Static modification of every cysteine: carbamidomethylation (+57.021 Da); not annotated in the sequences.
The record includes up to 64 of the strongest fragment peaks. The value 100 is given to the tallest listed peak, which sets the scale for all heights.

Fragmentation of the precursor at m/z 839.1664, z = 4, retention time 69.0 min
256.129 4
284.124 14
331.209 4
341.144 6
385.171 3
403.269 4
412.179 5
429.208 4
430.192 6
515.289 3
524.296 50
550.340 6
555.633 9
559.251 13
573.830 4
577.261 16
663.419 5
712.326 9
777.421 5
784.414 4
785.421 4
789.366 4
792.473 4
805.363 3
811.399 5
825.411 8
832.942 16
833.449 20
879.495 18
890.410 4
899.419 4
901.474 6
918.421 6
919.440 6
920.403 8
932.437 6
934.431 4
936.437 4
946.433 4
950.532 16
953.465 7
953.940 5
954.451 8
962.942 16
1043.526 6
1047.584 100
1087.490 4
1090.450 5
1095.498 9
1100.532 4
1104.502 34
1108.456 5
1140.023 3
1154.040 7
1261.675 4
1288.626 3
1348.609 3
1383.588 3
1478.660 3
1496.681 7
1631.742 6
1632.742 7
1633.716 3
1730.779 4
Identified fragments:
403.269 y4
550.340 y5 +F
663.419 y6 +I
792.473 y7 +E
879.495 y8 +S
950.532 y9 +A
1047.584 y10 +P
524.296 y10++
573.830 y11++ +V
1261.675 y12 +D
430.192 b4
577.261 b5 +F
805.363 b7 +PM
1108.456 b10 +DST
1383.588 b12 +FQ
1496.681 b13 +I
934.431 b17++
962.942 b18++ +G
1104.502 b21++ +PAD
1154.040 b22++ +V
515.289 y10-H2O++
412.179 b4-H2O
559.251 b5-H2O
1090.450 b10-H2O
1478.660 b13-H2O
890.410 b16-NH3++
953.940 b18-H2O++
1095.498 b21-H2O++
256.129 int PAS
284.124 int PAD
341.144 int DAGP
385.171 int PASE
Match: EGDKFPMDSTFQIKGDAGPADVPASEIFAGKK
Match probability: 99%
Mods: none; Precursor mass error: +2.4 ppm; Bond coverage: 17 of 31; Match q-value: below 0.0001; Source protein: Peroxyredoxin (PRX5, D8LG20); Location: 49-80; Measured neutral mass: 3352.636 Da; Stretches of unproven order: E1-K4, P6-M7, D8-T10, F11-Q12, K14-A17, P19-A20, A29-K32

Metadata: The sample was obtained from Ectocarpus siliculosus. Sample details: strain: Ec32; material: histones from isolated nuclei; extract: acid-extracted histones, SDS-PAGE gel band, protease digest. enzyme=trypsin. The mass spectrometer used was Q Exactive HF-X, with HCD as the fragmentation method.